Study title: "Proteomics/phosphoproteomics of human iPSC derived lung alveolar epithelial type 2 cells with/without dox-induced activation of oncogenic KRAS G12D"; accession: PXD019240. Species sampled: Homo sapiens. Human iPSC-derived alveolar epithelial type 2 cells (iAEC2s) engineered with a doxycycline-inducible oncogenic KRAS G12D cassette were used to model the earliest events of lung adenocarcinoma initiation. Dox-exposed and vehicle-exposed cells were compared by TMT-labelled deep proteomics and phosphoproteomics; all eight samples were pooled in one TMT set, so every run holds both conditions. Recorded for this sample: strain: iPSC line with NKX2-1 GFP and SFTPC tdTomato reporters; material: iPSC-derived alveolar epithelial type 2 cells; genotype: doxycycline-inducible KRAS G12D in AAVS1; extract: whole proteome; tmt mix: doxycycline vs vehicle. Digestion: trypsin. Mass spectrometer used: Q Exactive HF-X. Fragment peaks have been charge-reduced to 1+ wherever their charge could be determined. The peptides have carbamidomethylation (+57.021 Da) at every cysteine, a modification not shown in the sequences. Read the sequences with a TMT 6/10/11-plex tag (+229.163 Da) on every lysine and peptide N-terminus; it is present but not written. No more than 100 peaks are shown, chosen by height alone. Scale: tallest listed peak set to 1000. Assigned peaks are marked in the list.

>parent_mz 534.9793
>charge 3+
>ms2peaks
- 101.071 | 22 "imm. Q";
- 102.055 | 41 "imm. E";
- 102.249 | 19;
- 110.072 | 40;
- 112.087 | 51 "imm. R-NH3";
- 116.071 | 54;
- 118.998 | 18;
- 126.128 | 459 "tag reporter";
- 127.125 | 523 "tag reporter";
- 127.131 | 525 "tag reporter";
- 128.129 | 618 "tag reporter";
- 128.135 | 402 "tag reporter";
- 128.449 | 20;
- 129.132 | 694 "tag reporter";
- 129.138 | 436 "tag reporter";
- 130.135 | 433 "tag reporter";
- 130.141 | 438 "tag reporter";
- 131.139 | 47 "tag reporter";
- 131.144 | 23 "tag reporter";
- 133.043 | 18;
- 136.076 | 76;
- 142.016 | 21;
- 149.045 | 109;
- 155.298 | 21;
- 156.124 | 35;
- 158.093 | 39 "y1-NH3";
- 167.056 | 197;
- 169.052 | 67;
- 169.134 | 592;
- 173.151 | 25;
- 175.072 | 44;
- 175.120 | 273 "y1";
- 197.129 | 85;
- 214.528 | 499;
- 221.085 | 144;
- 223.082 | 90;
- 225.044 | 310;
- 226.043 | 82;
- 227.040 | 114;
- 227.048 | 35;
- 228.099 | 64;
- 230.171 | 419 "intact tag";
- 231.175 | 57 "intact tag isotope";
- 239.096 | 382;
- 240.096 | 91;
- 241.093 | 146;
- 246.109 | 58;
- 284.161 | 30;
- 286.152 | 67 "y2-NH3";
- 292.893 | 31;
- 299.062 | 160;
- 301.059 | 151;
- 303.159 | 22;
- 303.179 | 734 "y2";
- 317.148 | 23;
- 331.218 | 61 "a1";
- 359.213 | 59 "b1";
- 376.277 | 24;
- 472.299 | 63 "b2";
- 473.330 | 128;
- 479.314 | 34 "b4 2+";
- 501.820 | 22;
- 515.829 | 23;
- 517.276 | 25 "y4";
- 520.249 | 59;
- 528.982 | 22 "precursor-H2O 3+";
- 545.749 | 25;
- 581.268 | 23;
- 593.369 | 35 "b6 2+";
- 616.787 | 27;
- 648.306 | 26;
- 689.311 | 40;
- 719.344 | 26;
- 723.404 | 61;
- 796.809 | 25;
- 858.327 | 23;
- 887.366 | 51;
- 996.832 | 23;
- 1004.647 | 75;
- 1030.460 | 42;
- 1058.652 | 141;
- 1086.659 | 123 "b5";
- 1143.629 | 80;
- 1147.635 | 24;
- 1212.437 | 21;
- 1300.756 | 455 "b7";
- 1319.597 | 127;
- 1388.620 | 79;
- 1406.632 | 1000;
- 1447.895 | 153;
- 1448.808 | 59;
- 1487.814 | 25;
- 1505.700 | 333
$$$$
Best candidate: ELQKEVDQR
Chance of being right: 99%
Modified residues: only the fixed ones
Chemical formula: C63[13C]8H121N17[15N]2O22
Calculated monoisotopic mass: 1601.9143 Da
Error: +1.1 ppm
Explained intensity: 52%
Bonds covered: 7 of 8
Protein match: Cdc42-interacting protein 4 (TRIP10, Q15642)
Protein positions: 413-421
Stretches of unproven order: Q3-K4